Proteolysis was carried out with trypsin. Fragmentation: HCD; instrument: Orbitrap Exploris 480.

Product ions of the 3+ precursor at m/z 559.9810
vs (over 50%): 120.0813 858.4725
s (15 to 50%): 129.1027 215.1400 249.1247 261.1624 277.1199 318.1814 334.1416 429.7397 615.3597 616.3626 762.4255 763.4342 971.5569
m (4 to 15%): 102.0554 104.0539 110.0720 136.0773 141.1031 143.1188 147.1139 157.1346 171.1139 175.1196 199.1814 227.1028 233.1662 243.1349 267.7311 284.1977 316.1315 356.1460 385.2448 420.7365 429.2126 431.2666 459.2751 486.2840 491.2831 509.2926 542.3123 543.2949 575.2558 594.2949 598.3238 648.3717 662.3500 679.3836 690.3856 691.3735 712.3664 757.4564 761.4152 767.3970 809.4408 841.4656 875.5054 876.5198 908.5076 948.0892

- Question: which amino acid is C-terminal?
  K = lysine.

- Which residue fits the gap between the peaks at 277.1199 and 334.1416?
  The spacing comes out at 57.0217. That corresponds to glycine (G), residue mass 57.0215.

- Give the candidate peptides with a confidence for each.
  1. FEGLFLLPAAQTKDK, probability 0.99

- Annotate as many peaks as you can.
  y1 147.11; y4 491.28; y6 690.39; y7 761.42; y8 858.47; y8++ 429.74; y9 971.56; y9++ 486.28; y11++ 616.36; b2 277.12; b3 334.14; b5 594.29; y1-H2O 129.10; y8-H2O++ 420.74; b3-H2O 316.13; b4-H2O 429.21; a2 249.12; int GL-CO 143.12; int GL 171.11; int LF-CO 233.17; int LF 261.16; int GLF 318.18; int GLFL 431.27; imm. E 102.06; imm. F 120.08